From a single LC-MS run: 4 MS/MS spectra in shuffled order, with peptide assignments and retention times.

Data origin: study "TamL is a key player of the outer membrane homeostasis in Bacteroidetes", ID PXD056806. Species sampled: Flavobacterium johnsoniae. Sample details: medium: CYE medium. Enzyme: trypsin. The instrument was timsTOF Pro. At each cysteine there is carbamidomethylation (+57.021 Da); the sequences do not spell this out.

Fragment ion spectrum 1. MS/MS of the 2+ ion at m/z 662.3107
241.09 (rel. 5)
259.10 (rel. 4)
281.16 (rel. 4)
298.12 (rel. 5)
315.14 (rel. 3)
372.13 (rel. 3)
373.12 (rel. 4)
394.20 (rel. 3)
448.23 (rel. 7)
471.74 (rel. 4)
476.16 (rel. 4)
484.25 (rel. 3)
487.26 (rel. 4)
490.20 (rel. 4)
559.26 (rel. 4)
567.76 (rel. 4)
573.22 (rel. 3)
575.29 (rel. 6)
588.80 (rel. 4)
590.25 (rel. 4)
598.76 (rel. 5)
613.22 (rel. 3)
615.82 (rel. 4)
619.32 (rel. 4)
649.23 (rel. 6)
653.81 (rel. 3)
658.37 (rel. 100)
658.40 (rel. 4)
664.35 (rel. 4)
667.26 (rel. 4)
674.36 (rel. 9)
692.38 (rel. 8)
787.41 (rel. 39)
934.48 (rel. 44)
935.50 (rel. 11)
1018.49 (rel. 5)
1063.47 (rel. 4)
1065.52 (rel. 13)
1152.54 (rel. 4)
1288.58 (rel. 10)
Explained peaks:
- y3, 448.23
- y5, 658.37
- y6, 787.41
- y6++, 394.20
- y7, 934.48
- y8, 1065.52
- y9, 1152.54
- b3-H2O, 241.09
- b4-H2O, 372.13
- b4-NH3, 373.12
- b6-NH3, 649.23
- int PLWS, 484.25
Top candidate: GNSMFEPLWSR
Certainty: 0.99
RT: 71.1 min

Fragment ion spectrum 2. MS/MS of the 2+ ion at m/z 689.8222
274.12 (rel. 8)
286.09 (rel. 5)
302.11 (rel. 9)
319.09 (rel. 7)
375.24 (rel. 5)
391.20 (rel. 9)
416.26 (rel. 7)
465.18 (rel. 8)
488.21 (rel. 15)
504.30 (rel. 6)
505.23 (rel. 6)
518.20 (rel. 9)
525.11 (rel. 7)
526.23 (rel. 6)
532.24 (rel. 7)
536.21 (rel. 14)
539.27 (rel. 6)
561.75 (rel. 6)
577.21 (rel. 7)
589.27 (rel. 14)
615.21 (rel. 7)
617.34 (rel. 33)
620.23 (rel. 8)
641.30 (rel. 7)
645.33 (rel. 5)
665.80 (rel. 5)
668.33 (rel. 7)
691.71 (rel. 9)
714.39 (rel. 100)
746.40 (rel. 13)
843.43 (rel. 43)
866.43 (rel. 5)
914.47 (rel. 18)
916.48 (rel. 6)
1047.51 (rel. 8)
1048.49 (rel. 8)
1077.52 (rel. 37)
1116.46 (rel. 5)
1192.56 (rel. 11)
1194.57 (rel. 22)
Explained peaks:
- y4, 416.26
- y6, 617.34
- y7, 714.39
- y8, 843.43
- y9, 914.47
- y10, 1077.52
- y10++, 539.27
- y11, 1192.56
- b2, 302.11
- b3, 465.18
- b4, 536.21
- b4-H2O, 518.20
- b10-NH3, 1116.46
- a2, 274.12
Top candidate: WDYAEPNSGLAR
Certainty: 0.99
RT: 44.3 min

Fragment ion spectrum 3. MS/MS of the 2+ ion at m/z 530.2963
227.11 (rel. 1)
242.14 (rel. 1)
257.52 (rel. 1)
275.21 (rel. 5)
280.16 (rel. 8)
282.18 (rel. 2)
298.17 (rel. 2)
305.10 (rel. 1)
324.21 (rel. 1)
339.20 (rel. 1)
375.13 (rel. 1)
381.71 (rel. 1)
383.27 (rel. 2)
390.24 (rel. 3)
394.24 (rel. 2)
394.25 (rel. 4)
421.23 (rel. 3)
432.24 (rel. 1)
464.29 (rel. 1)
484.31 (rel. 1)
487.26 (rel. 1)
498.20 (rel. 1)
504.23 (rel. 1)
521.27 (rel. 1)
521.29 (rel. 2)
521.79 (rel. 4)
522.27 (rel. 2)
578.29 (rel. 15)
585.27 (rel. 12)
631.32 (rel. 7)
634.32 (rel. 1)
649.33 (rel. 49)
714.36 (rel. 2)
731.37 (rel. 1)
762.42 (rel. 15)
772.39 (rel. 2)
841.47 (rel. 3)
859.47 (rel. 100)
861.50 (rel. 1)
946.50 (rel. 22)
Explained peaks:
- y2, 275.21
- y3, 390.24
- y4, 521.27
- y5, 578.29
- y6, 649.33
- y7, 762.42
- y7++, 381.71
- y8, 859.47
- y9, 946.50
- y6-H2O, 631.32
- y8-H2O, 841.47
- y8-H2O++, 421.23
- b3-H2O, 280.16
- b5-H2O, 464.29
- p-H2O++, 521.29
- int PLA, 282.18
- int AGMD, 375.13
- int PLAGMD, 585.27
Top candidate: LSPLAGMDKK
Certainty: 0.99
RT: 40.4 min

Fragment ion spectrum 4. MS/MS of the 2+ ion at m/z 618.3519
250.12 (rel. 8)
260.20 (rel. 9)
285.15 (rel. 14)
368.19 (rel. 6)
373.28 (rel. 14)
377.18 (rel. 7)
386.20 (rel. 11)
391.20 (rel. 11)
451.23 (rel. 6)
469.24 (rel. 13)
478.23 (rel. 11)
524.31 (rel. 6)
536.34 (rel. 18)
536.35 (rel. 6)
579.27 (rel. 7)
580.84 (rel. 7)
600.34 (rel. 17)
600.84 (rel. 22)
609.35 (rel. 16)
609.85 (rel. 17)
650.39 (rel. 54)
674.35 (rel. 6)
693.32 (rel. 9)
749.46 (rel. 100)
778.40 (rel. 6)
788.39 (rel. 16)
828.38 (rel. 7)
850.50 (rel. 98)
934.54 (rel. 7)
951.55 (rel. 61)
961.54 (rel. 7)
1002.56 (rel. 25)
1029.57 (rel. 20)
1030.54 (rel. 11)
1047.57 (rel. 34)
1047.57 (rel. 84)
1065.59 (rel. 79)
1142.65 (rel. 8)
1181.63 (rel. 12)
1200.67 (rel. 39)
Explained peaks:
- y2, 260.20
- y3, 373.28
- y4, 536.34
- y5, 650.39
- y6, 749.46
- y7, 850.50
- y8, 951.55
- y9, 1065.59
- b3, 285.15
- b4, 386.20
- y8-NH3, 934.54
- y9-H2O, 1047.57
- y10-H2O++, 580.84
- b4-H2O, 368.19
- b5-H2O, 469.24
- p-H2O++, 609.35
- p-NH3++, 609.85
- int VNY, 377.18
- int NYI, 391.20
- int TVNY, 478.23
Top candidate: GLNTTVNYILK
Certainty: 0.99
RT: 72.7 min